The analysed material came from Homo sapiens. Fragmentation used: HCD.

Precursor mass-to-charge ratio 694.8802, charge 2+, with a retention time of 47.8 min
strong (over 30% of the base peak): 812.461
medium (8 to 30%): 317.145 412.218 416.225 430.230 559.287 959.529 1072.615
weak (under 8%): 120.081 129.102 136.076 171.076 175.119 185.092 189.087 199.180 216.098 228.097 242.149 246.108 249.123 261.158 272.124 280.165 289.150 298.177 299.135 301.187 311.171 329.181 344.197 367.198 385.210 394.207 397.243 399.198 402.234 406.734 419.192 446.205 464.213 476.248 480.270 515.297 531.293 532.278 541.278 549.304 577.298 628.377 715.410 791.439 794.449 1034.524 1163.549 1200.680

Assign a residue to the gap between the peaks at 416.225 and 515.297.
That is a gap of 99.072, so it matches valine (V) (residue mass 99.068).

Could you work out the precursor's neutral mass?
Neutral mass = 2 × (m/z − 1.00728) = 1387.746 Da.

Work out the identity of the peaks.
120.081 -> imm. F | 171.076 -> b2-H2O | 175.119 -> y1 | 185.092 -> int(PS) | 189.087 -> b2 | 216.098 -> int(SGA) | 228.097 -> b3-H2O | 242.149 -> int(GAL) | 246.108 -> b3 | 261.158 -> int(LF) | 280.165 -> int(PSL-H2O) | 289.150 -> a4 | 298.177 -> int(PSL) | 299.135 -> b4-H2O | 317.145 -> b4 | 329.181 -> int(SGAL) | 397.243 -> int(PSLV) | 399.198 -> y4-NH3 | 402.234 -> a5 | 406.734 -> y8(2+) | 412.218 -> b5-H2O | 416.225 -> y4 | 430.230 -> b5 | 480.270 -> y9(2+) | 515.297 -> y5 | 549.304 -> a6 | 559.287 -> b6-H2O | 577.298 -> b6 | 628.377 -> y6 | 715.410 -> y7 | 794.449 -> y8-H2O | 812.461 -> y8 | 959.529 -> y9 | 1072.615 -> y10 | 1200.680 -> y12

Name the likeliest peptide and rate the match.
TSGALFPSLVPGSR
How sure: high

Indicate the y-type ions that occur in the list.
y1, y4, y5, y6, y7, y8, y9, y10 and y12.

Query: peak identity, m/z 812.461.
The peak at m/z 812.461 is y8: the last 8 residues (PSLVPGSR), charge 1+.

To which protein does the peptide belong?
Proteasomal ubiquitin receptor ADRM1 (ADRM1, Q16186), residues 3 to 16.

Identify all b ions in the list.
b2, b3, b4, b5 and b6.